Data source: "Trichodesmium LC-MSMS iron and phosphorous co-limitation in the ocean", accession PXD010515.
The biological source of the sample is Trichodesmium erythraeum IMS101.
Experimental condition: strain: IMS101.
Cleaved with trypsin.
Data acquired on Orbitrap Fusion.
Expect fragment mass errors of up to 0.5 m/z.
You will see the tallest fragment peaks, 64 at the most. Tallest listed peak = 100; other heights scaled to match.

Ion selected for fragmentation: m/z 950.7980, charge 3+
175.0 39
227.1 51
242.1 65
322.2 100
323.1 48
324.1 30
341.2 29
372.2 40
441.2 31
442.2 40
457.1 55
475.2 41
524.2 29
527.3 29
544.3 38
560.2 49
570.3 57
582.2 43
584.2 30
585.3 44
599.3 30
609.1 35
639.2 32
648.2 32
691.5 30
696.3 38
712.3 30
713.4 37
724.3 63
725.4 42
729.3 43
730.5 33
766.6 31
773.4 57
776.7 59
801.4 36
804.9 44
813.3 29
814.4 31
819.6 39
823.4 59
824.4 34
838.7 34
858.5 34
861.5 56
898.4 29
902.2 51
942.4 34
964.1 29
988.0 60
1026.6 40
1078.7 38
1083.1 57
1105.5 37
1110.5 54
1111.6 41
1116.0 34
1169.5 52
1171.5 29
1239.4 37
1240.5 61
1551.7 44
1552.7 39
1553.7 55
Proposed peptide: IQVGDQAPEFTLPSQEGTEVSLSDFR 99%
Modifications: none; Molecular formula: C124H192N32O45; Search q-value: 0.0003; Order not fixed by the main ion series: I1-Q2, G4-D5, P8-L12, P13-Q15, T18-E19, S21-L22, S23-D24
Peak labels:
ion	m/z
y1	175.0
b2	242.1
y2	322.2
b3	341.2
y4	524.2
y9^2	527.3
b7	712.3
y6	724.3
y14^2	776.7
y7	823.4
y7 13C	824.4
y20^2	1105.5
y10	1110.5
y10 13C	1111.6
y21^2	1169.5
y11	1239.4
y14	1551.7
y14 13C	1552.7